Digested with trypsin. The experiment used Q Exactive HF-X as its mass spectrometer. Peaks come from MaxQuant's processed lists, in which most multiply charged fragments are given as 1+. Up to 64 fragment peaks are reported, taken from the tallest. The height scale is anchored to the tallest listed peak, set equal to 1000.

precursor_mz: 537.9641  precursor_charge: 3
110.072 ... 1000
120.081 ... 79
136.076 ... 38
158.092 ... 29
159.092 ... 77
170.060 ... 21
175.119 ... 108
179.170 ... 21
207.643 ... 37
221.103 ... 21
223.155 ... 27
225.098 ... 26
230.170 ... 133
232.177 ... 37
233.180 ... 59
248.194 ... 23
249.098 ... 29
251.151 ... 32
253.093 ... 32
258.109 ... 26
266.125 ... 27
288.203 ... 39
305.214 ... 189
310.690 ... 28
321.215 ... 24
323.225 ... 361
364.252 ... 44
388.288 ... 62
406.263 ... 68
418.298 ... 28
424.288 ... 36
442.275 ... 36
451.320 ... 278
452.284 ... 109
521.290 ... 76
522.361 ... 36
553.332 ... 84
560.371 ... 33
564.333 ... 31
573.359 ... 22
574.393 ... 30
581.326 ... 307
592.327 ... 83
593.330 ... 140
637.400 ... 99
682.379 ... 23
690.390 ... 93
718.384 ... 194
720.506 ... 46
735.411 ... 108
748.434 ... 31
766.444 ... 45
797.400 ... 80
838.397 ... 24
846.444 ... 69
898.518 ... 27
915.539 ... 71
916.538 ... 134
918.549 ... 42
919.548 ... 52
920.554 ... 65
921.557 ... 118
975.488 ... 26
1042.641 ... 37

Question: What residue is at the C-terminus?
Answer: K = lysine.

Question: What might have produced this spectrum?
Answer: [TMTpro]-FEHQEWK[TMTpro]
Assignment confidence: 0.99

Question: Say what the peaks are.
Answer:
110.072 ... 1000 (immonium H)
120.081 ... 79 (immonium F)
136.076 ... 38 (unassigned)
158.092 ... 29 (unassigned)
159.092 ... 77 (immonium W)
170.060 ... 21 (unassigned)
175.119 ... 108 (unassigned)
179.170 ... 21 (unassigned)
207.643 ... 37 (unassigned)
221.103 ... 21 (unassigned)
223.155 ... 27 (unassigned)
225.098 ... 26 (unassigned)
230.170 ... 133 (unassigned)
232.177 ... 37 (unassigned)
233.180 ... 59 (unassigned)
248.194 ... 23 (unassigned)
249.098 ... 29 (unassigned)
251.151 ... 32 (unassigned)
253.093 ... 32 (unassigned)
258.109 ... 26 (int. QE)
266.125 ... 27 (int. HQ)
288.203 ... 39 (unassigned)
305.214 ... 189 (intact tag)
310.690 ... 28 (y2-NH3(2+))
321.215 ... 24 (unassigned)
323.225 ... 361 (unassigned)
364.252 ... 44 (unassigned)
388.288 ... 62 (unassigned)
406.263 ... 68 (unassigned)
418.298 ... 28 (unassigned)
424.288 ... 36 (a1)
442.275 ... 36 (unassigned)
451.320 ... 278 (y1)
452.284 ... 109 (b1)
521.290 ... 76 (unassigned)
522.361 ... 36 (unassigned)
553.332 ... 84 (a2)
560.371 ... 33 (unassigned)
564.333 ... 31 (unassigned)
573.359 ... 22 (unassigned)
574.393 ... 30 (unassigned)
581.326 ... 307 (b2)
592.327 ... 83 (unassigned)
593.330 ... 140 (unassigned)
637.400 ... 99 (y2)
682.379 ... 23 (unassigned)
690.390 ... 93 (a3)
718.384 ... 194 (b3)
720.506 ... 46 (unassigned)
735.411 ... 108 (unassigned)
748.434 ... 31 (y3-H2O)
766.444 ... 45 (y3)
797.400 ... 80 (unassigned)
838.397 ... 24 (unassigned)
846.444 ... 69 (b4)
898.518 ... 27 (unassigned)
915.539 ... 71 (unassigned)
916.538 ... 134 (unassigned)
918.549 ... 42 (unassigned)
919.548 ... 52 (unassigned)
920.554 ... 65 (unassigned)
921.557 ... 118 (unassigned)
975.488 ... 26 (b5)
1042.641 ... 37 (unassigned)